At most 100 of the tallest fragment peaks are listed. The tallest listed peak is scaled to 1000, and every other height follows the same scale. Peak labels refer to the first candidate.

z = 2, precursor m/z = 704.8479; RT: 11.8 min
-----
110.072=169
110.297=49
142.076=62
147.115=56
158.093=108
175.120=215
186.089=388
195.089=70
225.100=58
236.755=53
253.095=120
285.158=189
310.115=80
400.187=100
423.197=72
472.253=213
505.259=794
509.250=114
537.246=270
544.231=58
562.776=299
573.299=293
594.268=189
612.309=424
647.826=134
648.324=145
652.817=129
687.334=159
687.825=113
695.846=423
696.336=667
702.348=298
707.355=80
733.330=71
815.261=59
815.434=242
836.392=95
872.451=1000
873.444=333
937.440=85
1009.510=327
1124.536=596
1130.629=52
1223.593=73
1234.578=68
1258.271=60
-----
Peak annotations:
| m/z | ion |
|---|---|
| 175.120 | y1 |
| 472.253 | y4 |
| 573.299 | y5 |
| 702.348 | y6 |
| 815.434 | y7 |
| 872.451 | y8 |
| 1009.510 | y9 |
| 505.259 | y9++ |
| 1124.536 | y10 |
| 562.776 | y10++ |
| 1223.593 | y11 |
| 612.309 | y11++ |
| 647.826 | y12++ |
| 186.089 | b2 |
| 285.158 | b3 |
| 400.187 | b4 |
| 537.246 | b5 |
| 594.268 | b6 |
| 707.355 | b7 |
| 836.392 | b8 |
| 937.440 | b9 |
| 1234.578 | b12 |
| 158.093 | a2 |
| 509.250 | a5 |
| 695.846 | precursor-H2O++ |
| 696.336 | precursor-NH3++ |
| 195.089 | int(HG) |
| 225.100 | int(DH-CO) |
| 253.095 | int(DH) |
| 310.115 | int(DHG) |
| 110.072 | H immonium |
| 648.324 | y12++ M+1 |
Suggested sequence: NAVDHGLETPAER - 99%
Chemical formula: C58H93N19O22 | Error: +5.0 ppm | Explained intensity: 86% | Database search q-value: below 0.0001 | Protein match: histidine kinase (C3Y92_13130, A0A4P6HLQ6) | Location: 931-943 | Residues whose order the peaks leave open: P10-E12

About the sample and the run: The sample: material: cells; genotype: wild type; treatment: electron donor: ethanol; dose: 20 mM; medium: sulfate basal medium with cobalt and vitamin B12; time: mid-exponential phase. Proteins were subjected to digestion with trypsin. Precursors were fragmented using HCD; instrument: Orbitrap Exploris 480.